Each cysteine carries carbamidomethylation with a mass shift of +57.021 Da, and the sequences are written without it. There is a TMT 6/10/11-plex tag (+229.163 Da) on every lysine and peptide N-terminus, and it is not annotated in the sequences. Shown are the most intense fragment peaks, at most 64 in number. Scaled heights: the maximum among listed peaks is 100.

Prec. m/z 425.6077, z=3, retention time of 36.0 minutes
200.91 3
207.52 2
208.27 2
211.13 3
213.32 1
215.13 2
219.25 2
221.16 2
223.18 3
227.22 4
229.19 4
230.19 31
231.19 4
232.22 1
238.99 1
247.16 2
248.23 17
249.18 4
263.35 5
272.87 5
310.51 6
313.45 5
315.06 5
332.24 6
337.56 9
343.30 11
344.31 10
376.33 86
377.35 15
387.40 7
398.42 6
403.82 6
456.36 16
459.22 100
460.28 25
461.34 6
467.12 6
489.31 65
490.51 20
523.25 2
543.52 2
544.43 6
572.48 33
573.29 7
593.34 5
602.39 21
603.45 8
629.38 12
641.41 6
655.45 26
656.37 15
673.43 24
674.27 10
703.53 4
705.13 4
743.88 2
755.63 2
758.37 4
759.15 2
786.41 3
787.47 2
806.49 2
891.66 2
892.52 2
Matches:
1. NDITLLK (prob. 0.50)
2. NDLTLLK (prob. 0.50)
Matched peaks for the first candidate: 376.33: y1+ | 489.31: y2+ | 602.39: y3+ | 703.53: y4+ | 459.22: b2+ | 230.19: b2++ | 572.48: b3+ | 673.43: b4+ | 337.56: b4++ | 786.41: b5+ | 343.30: y4-H2O++ | 655.45: b4-H2O+ | 544.43: a3+ | 377.35: y1+ iso1 | 460.28: b2+ iso1 | 490.51: y2+ iso1 | 573.29: b3+ iso1 | 603.45: y3+ iso1 | 674.27: b4+ iso1

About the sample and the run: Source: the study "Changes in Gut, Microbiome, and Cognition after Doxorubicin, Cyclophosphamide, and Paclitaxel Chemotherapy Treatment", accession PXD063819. Organism of origin: Mus musculus. Enzyme used for proteolysis: trypsin. The data come from Orbitrap Eclipse. Expect fragment mass errors of up to 0.5 m/z.